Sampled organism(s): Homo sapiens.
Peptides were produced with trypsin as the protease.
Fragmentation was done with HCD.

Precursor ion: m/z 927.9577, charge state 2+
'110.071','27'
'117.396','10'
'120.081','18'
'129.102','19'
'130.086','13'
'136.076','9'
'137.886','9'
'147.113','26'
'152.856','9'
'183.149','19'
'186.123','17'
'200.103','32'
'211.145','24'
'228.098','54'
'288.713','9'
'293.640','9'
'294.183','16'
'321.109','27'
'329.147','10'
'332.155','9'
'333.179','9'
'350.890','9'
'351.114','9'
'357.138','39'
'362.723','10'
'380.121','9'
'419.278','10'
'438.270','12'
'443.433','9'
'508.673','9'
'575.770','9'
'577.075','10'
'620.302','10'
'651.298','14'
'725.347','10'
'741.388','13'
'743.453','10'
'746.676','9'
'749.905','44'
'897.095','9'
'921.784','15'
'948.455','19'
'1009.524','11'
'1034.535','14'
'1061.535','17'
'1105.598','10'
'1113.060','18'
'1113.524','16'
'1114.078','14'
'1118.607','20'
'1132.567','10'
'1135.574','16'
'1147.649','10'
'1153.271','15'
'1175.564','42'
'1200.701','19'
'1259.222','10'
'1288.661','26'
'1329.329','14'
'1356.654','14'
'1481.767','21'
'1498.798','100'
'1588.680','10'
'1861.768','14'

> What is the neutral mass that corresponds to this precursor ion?
1853.901 Da, i.e. (m/z − 1.00728) × 2.

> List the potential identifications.
- (ac)-NAEPLINLDVNNPDFK [strong, 90%]

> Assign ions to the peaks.
y1	147.113
y2	294.183
y5	620.302
y8	948.455
y9	1061.535
y10	1175.564
y11	1288.661
y13	1498.798
y13(2+)	749.905
b2	228.098
b3	357.138
y1-18	129.102
y1-17	130.086
y13-17	1481.767
y13-17(2+)	741.388
a2	200.103
a3	329.147
int PL-28	183.149
int PL	211.145
imm(F)	120.081

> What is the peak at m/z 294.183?
The peak at m/z 294.183 belongs to y2, i.e. the last 2 residues (FK), charge 1+.